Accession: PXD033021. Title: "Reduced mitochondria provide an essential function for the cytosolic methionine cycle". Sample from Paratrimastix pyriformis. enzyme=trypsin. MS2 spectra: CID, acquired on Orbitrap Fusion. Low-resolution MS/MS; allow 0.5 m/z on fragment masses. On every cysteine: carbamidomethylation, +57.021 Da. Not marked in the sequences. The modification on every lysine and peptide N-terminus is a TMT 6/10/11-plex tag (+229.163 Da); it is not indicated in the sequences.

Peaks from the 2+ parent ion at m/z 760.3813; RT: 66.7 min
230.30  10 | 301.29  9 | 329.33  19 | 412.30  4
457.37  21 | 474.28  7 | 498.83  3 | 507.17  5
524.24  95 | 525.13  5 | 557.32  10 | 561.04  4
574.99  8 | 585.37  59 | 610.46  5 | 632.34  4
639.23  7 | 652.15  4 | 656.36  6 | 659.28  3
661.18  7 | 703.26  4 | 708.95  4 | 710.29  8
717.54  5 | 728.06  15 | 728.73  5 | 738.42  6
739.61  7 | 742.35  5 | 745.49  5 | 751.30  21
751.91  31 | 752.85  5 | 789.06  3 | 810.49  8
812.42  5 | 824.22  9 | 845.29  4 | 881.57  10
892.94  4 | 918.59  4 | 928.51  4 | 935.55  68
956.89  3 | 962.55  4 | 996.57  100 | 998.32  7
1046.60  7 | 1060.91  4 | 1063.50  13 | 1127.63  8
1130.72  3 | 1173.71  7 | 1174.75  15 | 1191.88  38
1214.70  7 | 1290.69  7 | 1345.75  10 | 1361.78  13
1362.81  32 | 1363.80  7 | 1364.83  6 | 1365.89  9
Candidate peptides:
* VQQPQADMSMR, 0.99
Molecular formula: C59[13C]4H107N18[15N]O20S2
Calculated mass: 1518.7486 Da
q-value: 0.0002
Protein match: Transmembrane protein (PAPYR_2455, A0ABQ8UPB5)
Protein's organism: Paratrimastix pyriformis
Neutral mass: 1518.748 Da
Order taken from the database: P4-Q5
What each peak is:
  996.57 b7+
  524.24 y4+
  935.55 y8+
  585.37 b3+
  457.37 b2+
  751.30 parent-H2O++
  329.33 b1+
  1063.50 y9+
  1345.75 b10+
  557.32 a3+
  881.57 b6+
  301.29 a1+
  1127.63 b8+
  810.49 b5+
  710.29 y6+
  639.23 y5+
  1173.71 y10-H2O+
  1214.70 b9+
  525.13 y4+ 13C
  507.17 y4-NH3+